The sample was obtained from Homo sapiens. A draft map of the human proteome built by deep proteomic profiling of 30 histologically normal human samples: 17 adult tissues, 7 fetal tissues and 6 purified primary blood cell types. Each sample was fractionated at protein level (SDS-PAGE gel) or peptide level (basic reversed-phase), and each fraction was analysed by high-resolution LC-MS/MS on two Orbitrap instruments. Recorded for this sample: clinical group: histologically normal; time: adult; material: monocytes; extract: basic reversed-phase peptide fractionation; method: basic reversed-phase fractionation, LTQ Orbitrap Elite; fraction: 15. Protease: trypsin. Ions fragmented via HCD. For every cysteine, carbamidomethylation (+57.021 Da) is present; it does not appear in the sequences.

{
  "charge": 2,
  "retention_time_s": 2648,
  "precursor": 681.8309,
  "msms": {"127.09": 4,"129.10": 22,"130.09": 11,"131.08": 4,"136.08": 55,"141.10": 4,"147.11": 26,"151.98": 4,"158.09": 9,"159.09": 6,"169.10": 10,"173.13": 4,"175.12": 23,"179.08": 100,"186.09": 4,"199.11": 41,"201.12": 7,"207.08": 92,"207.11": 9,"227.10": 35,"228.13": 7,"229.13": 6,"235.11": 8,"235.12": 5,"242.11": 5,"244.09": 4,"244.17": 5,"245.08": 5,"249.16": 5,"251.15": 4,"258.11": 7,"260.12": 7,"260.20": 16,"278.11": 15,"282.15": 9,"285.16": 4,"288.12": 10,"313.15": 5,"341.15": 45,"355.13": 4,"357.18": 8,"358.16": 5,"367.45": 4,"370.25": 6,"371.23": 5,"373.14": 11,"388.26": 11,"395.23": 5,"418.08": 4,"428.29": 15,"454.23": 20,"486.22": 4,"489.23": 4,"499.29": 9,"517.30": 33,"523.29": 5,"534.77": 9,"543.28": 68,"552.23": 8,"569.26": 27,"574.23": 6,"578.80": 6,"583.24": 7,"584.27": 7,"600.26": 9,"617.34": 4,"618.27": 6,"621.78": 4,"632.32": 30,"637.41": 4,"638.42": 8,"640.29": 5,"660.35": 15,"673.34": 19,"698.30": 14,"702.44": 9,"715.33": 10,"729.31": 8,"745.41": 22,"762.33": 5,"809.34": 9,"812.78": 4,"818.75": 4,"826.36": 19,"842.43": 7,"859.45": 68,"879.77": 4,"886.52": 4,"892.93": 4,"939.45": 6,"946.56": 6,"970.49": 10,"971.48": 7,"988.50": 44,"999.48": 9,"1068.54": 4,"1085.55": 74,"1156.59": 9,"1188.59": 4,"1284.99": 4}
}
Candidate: [Carbamyl]-YAPENLDEQIK [0.99]
Molecular formula: C59H91N15O22
Error: +0.7 ppm
Matched intensity: 72%
Protein's organism: Homo sapiens
Residues the ladder does not order: none
Ions assigned: {"179.08": "a1", "207.08": "b1", "1085.55": "y9", "543.28": "y9^2+", "859.45": "y7", "136.08": "immonium Y", "341.15": "internal-PEN", "988.50": "y8", "199.11": "internal-PE-CO", "227.10": "internal-PE", "517.30": "y4", "632.32": "y5", "569.26": "internal-PENLD", "147.11": "y1", "129.10": "y1-H2O", "745.41": "y6", "454.23": "internal-PENL", "260.20": "y2", "278.11": "b2", "698.30": "internal-PENLDE", "388.26": "y3", "373.14": "internal-DEQ", "130.09": "y1-NH3", "970.49": "y8-H2O", "169.10": "internal-AP", "499.29": "y4-H2O", "1156.59": "y10", "534.77": "y9-NH3^2+", "357.18": "internal-ENL", "971.48": "y8-NH3", "258.11": "internal-EQ", "842.43": "y7-NH3", "228.13": "internal-NL", "370.25": "y3-H2O", "578.80": "y10^2+", "371.23": "y3-NH3", "245.08": "internal-DE", "358.16": "internal-LDE", "141.10": "internal-AP-CO", "486.22": "internal-LDEQ", "355.13": "internal-DEQ-H2O", "244.09": "internal-EN"}